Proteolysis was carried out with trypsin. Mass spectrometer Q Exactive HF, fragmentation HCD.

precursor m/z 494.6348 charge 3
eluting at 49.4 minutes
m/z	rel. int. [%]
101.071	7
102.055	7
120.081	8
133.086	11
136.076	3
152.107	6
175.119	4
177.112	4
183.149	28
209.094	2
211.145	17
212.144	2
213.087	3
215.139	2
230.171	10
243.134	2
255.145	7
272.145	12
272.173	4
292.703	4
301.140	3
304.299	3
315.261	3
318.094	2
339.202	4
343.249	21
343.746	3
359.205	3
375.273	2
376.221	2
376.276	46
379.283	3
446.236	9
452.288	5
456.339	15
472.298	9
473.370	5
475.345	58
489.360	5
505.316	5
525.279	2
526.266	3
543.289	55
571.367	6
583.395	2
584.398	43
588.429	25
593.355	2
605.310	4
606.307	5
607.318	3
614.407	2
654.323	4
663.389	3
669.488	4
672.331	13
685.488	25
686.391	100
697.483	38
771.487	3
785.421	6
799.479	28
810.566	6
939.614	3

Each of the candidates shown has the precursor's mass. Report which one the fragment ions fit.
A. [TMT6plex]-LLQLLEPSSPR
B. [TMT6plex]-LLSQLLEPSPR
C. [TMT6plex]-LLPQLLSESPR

A fits best. Match counts for b and y ions: 14 for A, 5 for B and 5 for C.

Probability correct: 99%
Annotated peaks: 101.07 immonium Q; 102.06 immonium E; 175.12 y1; 230.17 whole tag; 255.15 y2-NH3; 272.15 y5²⁺; 272.17 y2; 315.26 a1; 343.25 b1; 359.21 y3; 446.24 y4; 456.34 b2; 525.28 y5-H2O; 526.27 y5-NH3; 543.29 y5; 584.40 b3; 654.32 y6-H2O; 669.49 a4; 672.33 y6; 697.48 b4; 785.42 y7; 810.57 b5; 939.61 b6